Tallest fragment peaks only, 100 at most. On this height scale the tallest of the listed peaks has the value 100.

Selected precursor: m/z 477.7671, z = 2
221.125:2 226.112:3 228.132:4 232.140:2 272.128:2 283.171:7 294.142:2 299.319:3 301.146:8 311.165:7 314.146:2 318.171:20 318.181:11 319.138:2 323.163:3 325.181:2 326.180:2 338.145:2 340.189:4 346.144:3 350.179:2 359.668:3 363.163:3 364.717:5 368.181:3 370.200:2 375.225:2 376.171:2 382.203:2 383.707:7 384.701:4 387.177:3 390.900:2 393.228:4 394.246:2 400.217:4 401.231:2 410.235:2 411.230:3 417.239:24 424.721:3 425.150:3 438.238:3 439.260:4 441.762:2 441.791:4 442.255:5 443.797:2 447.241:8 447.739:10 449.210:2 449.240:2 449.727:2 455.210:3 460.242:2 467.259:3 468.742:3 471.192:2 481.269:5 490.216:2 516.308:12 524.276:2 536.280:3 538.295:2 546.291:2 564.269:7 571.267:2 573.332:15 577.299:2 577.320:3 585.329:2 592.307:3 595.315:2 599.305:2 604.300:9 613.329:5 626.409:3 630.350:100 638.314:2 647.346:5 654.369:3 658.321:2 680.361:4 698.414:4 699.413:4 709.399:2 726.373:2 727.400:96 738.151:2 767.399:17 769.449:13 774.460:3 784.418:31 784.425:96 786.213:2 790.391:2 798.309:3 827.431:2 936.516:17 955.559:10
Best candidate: AVGPGGVVNGK
Match confidence: 99%
Modified residues: none
Elemental formula: C41H71N13O13
Monoisotopic mass: 953.5294 Da
Mass error: -10.2 ppm
Termini: one end was not made by the enzyme
Order not fixed by the main ion series: N9-K11
Assignments: 630.350 = y7, 784.425 = y9, 727.400 = y8, 417.239 = y4, 767.399 = y9-NH3, 573.332 = y6, 516.308 = y5, 318.181 = y3, 301.146 = y3-NH3, 311.165 = int(VGPG), 613.329 = y7-NH3, 442.255 = y10++, 400.217 = y4-NH3, 228.132 = b3, 410.235 = int(PGGVV), 325.181 = b4, 524.276 = int(PGGVVN), 382.203 = b5, 538.295 = b7

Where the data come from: Enzyme used for proteolysis: trypsin.